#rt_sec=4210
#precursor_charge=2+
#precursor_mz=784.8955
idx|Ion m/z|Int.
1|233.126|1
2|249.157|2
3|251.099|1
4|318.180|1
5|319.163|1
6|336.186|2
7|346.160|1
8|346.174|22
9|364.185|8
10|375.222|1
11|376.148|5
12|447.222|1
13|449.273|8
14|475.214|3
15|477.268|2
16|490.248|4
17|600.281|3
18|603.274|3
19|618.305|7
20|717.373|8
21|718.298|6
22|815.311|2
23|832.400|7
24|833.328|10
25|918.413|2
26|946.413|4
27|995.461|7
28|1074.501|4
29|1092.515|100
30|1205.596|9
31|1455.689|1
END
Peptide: ISYIPYDVQDDLK
Estimated confidence: very strong
PTMs: none
Formula: C72H109N15O24
Theoretical neutral mass: 1567.7770 Da
Precursor error: -0.3 ppm
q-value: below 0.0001
Residues the ladder does not order: S2-Y3, D11-K13
Fragment matches:
375.222 → y3
490.248 → y4
618.305 → y5
717.373 → y6
832.400 → y7
995.461 → y8
1092.515 → y9
1205.596 → y10
1455.689 → y12
364.185 → b3
477.268 → b4
1074.501 → y9-H2O
346.174 → b3-H2O
336.186 → a3
449.273 → a4
251.099 → int SY
376.148 → int PYD
475.214 → int PYDV
603.274 → int PYDVQ
718.298 → int PYDVQD

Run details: Protease used: trypsin. Instrument: timsTOF Pro.